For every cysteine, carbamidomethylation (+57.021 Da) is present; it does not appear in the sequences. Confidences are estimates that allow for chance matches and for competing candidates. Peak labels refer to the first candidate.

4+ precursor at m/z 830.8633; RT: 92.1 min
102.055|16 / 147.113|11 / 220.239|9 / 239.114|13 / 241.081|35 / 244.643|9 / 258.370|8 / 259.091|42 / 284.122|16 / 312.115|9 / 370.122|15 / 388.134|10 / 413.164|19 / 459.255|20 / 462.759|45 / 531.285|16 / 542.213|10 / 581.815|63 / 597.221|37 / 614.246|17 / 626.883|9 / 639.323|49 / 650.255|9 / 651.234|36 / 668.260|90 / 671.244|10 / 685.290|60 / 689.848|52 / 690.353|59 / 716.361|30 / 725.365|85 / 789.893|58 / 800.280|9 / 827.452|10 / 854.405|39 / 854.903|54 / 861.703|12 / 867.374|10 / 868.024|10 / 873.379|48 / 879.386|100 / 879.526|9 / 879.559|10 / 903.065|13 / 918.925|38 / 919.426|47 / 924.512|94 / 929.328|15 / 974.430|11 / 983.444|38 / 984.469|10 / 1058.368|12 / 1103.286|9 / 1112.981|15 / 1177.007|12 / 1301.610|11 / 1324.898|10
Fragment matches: 147.113 -> y1 +K, 459.255 -> y4 +PSQ, 827.452 -> y8, 924.512 -> y9 +P, 462.759 -> y9++, 531.285 -> y10++ +H, 581.815 -> y11++ +T, 639.323 -> y12++ +N(deam), 689.848 -> y13++ +T, 725.365 -> y14++ +A, 789.893 -> y15++ +E, 854.405 -> y16++ +E, 918.925 -> y17++ +E, 983.444 -> y18++ +E, 1177.007 -> y21++ +EEE, 879.386 -> y24+++ +PGE, 903.065 -> y25+++ +A, 614.246 -> b6, 685.290 -> b7 +A, 716.361 -> y14-H2O++, 974.430 -> y18-H2O++, 597.221 -> b6-NH3, 668.260 -> b7-NH3, 239.114 -> TH internal, 241.081 -> EE-H2O internal, 259.091 -> EE internal, 284.122 -> PGE internal, 370.122 -> EEE-H2O internal, 388.134 -> EEE internal, 413.164 -> PGEE internal, 671.244 -> PGEEEE internal, 102.055 -> immonium E, 690.353 -> y13++ 13C, 854.903 -> y16++ 13C, 919.426 -> y17++ 13C
Proposed peptide: AEGNNQAPGEEEEEEEEATN(deam)THPPASLPSQK (near certain, 99%)
Modified residues: deamidation on N20
Molecular formula: C135H206N38O60
Calculated mass: 3319.4236 Da
Precursor error: +0.1 ppm
Matched intensity: 82%
Backbone bonds with an ion: 16 of 30

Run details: Sample source (organism): Homo sapiens. The sample: material: colorectal tissue, microdissected cells (FFPE); clinical group: normal mucosa. The protease used was trypsin. Fragmentation | HCD.